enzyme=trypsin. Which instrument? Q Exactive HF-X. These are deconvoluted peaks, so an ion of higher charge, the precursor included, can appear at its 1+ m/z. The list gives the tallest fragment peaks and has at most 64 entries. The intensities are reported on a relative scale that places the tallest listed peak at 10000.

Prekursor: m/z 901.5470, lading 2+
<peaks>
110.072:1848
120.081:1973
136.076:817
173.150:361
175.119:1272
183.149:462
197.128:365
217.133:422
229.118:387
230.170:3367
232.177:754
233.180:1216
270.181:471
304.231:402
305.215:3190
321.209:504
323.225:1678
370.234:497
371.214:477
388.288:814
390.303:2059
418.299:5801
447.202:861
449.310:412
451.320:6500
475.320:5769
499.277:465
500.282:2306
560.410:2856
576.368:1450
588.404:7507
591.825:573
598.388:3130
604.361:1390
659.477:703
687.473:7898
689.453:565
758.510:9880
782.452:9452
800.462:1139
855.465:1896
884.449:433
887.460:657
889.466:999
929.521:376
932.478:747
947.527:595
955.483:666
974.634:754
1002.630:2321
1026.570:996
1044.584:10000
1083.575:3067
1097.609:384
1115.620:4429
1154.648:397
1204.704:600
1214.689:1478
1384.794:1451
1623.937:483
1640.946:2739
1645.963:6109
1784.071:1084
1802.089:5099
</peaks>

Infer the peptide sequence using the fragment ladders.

Precursor record: m/z 901.5470 | charge 2+ | neutral mass 1801.079 Da.

With water plus a proton (19.018) as the starting point, the y ladder from the C-terminus reads:
y1 451.320: +432.302 = K(+304.21)
y2 598.388: +147.068 = F
y? 800.462: +202.074 = a gap, perhaps A + M, or D + S
y? 947.527: +147.065 = F
y? 1044.584: +97.057 = P
y? 1115.620: +71.036 = A
y? 1214.689: +99.069 = V
y? 1384.794: +170.105 = a gap, perhaps A + V, or G + L/I
Between the last y ion and the whole peptide (MH+): 417.29 = L/I with the terminal +304.21

In the b series, reading runs from the N-terminus and begins at a proton (1.007):
b1 418.299: +417.292 = L/I with the terminal +304.21
b2 475.320: +57.021 = G
b3 588.404: +113.084 = L/I
b4 687.473: +99.069 = V
b5 758.510: +71.037 = A
b7 1002.630: +244.120 = a gap, perhaps F + P, or L/I + M
b? 1204.704: +202.074 = a gap, perhaps A + M, or D + S
Remaining mass between the last b ion and MH+ - H2O: 579.37 = a gap, perhaps F + K(+304.21)

Sequence with mass gaps: [+304.2071]-LGLVAPF[202.074]FK[+304.2071]. L stands for leucine or isoleucine, which have the same mass.

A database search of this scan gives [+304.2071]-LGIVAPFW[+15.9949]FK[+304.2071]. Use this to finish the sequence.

- W[+15.9949]: calculated 202.074, observed 202.074
The peptide's calculated mass is 1801.079 Da.

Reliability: 90%
Annotation: 120.08 -> imm. F; 270.18 -> internal-GIV; 305.22 -> intact tag; 390.30 -> a1+; 418.30 -> b1+; 447.20 -> internal-PFW[+15.9949]; 451.32 -> y1+; 475.32 -> b2+; 560.41 -> a3+; 588.40 -> b3+; 598.39 -> y2+; 659.48 -> a4+; 687.47 -> b4+; 758.51 -> b5+; 782.45 -> y3-H2O+; 800.46 -> y3+; 929.52 -> y4-H2O+; 947.53 -> y4+; 974.63 -> a7+; 1002.63 -> b7+; 1044.58 -> y5+; 1115.62 -> y6+; 1204.70 -> b8+; 1214.69 -> y7+; 1384.79 -> y9+; 1802.09 -> prec+